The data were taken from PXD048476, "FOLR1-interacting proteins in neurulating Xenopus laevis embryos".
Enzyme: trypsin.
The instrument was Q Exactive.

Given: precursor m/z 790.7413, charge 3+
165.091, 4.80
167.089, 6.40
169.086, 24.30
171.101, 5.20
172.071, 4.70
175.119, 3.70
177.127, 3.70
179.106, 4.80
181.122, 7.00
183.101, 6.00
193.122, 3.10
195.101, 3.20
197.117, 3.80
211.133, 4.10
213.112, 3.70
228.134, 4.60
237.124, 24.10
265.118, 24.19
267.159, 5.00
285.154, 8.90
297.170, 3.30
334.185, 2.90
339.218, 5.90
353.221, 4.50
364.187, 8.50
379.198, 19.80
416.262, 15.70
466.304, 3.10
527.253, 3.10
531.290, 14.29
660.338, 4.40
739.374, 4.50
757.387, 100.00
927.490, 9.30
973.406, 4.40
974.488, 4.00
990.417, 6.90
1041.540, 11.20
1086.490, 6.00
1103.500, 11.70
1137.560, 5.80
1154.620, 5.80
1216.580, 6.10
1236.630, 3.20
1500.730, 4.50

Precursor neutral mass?
M = (m/z − 1.00728) × 3 = 2369.202 Da.

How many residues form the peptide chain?
A total of 21 residues.

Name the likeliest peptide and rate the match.
TYVYNYEGIILNGIPEN(+0.98)GLAR
Assignment confidence: 99%

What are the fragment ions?
757.387 y7
265.118 b2
237.124 a2
379.198 y7^2+
416.262 y4
531.290 y5
1103.500 b9
1041.540 y10
927.490 y9
285.154 internal LNG
364.187 b3
990.417 b8
1216.580 b10
1086.490 b9-NH3
1154.620 y11
172.071 internal NG
228.134 internal LN
739.374 y7-H2O
1500.730 b13
660.338 y6
973.406 b8-NH3
175.119 y1
527.253 b4

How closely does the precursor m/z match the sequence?
With a calculated m/z of 790.7374, the error comes to +5.0 ppm.